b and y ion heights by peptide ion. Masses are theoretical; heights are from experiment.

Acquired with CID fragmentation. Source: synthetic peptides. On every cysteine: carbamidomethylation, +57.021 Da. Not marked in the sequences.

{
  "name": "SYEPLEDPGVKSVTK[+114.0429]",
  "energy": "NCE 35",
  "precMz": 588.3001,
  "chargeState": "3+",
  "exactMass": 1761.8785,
  "peakList": [[251.103, 12.0, "b2"], [380.145, 9.0, "b3"], [465.274, 15.0, "y8(2+)"], [522.788, 3.0, "y9(2+)"], [643.851, 2.0, "y11(2+)"], [676.399, 1.0, "y5"], [692.378, 100.0, "y12(2+)"], [756.899, 19.0, "y13(2+)"], [834.352, 3.0, "b7"], [929.541, 2.0, "y8"]]
}

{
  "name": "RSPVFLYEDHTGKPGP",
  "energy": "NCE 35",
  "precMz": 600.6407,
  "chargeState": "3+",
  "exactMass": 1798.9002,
  "peakList": [[173.092, 3.0, "y2"], [244.140, 2.0, "b2"], [270.145, 45.0, "y3"], [294.169, 2.0, "b5(2+)"], [341.193, 3.0, "b3"], [347.188, 29.0, "y7(2+)"], [350.711, 7.0, "b6(2+)"], [398.240, 6.0, "y4"], [404.701, 20.0, "y8(2+)"], [432.242, 4.0, "b7(2+)"], [440.262, 19.0, "b4"], [455.261, 34.0, "y5"], [469.222, 10.0, "y9(2+)"], [496.764, 3.0, "b8(2+)"], [550.754, 33.0, "y10(2+)"], [554.277, 4.0, "b9(2+)"], [556.309, 71.0, "y6"], [587.330, 33.0, "b5"], [622.807, 41.0, "b10(2+)"], [673.330, 47.0, "b11(2+)"], [680.830, 5.0, "y12(2+)"], [693.368, 28.0, "y7"], [700.414, 70.0, "b6"], [701.841, 37.0, "b12(2+)"], [730.364, 2.0, "y13(2+)"], [765.889, 85.0, "b13(2+)"], [778.891, 7.0, "y14(2+)"], [808.395, 26.0, "y8"], [814.415, 8.0, "b14(2+)"], [822.407, 14.0, "y15(2+)"], [842.926, 100.0, "b15(2+)"], [863.477, 23.0, "b7"], [937.437, 13.0, "y9"], [992.520, 27.0, "b8"], [1100.501, 6.0, "y10"], [1107.547, 45.0, "b9"], [1213.585, 1.0, "y11"], [1244.606, 3.0, "b10"]]
}

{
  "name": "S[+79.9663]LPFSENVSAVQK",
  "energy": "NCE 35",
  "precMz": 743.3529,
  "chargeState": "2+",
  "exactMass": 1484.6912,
  "peakList": [[275.171, 3.0, "y2"], [374.240, 3.0, "y3"], [445.277, 5.0, "y4"], [525.211, 1.0, "b4"], [532.309, 12.0, "y5"], [603.312, 100.0, "y11(2+)"], [631.377, 2.0, "y6"], [874.463, 3.0, "y8"], [954.397, 1.0, "b8"], [961.495, 5.0, "y9"], [1108.563, 3.0, "y10"], [1205.616, 2.0, "y11"], [1211.534, 1.0, "b11"]]
}

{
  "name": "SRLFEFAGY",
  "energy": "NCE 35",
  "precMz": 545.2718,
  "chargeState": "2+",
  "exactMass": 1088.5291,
  "peakList": [[182.081, 29.0, "y1"], [239.103, 46.0, "y2"], [244.140, 3.0, "b2"], [310.140, 16.0, "y3"], [357.224, 3.0, "b3"], [426.224, 8.0, "b7(2+)"], [454.735, 18.0, "b8(2+)"], [457.208, 29.0, "y4"], [504.293, 17.0, "b4"], [586.251, 12.0, "y5"], [633.336, 33.0, "b5"], [733.319, 3.0, "y6"], [780.404, 32.0, "b6"], [846.403, 5.0, "y7"], [851.441, 100.0, "b7"], [908.462, 63.0, "b8"]]
}

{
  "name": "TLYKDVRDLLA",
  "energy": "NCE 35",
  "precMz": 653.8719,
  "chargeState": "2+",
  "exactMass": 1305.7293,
  "peakList": [[203.139, 2.0, "y2"], [215.139, 11.0, "b2"], [316.223, 2.0, "y3"], [378.202, 7.0, "b3"], [438.751, 5.0, "b7(2+)"], [465.274, 10.0, "y8(2+)"], [496.264, 20.0, "b8(2+)"], [506.297, 5.0, "b4"], [546.806, 81.0, "y9(2+)"], [552.806, 29.0, "b9(2+)"], [587.351, 15.0, "y5"], [603.348, 11.0, "y10(2+)"], [609.348, 100.0, "b10(2+)"], [621.324, 34.0, "b5"], [686.420, 53.0, "y6"], [720.393, 5.0, "b6"], [801.446, 58.0, "y7"], [876.494, 5.0, "b7"], [929.541, 31.0, "y8"], [991.521, 8.0, "b8"], [1092.605, 25.0, "y9"], [1104.605, 6.0, "b9"]]
}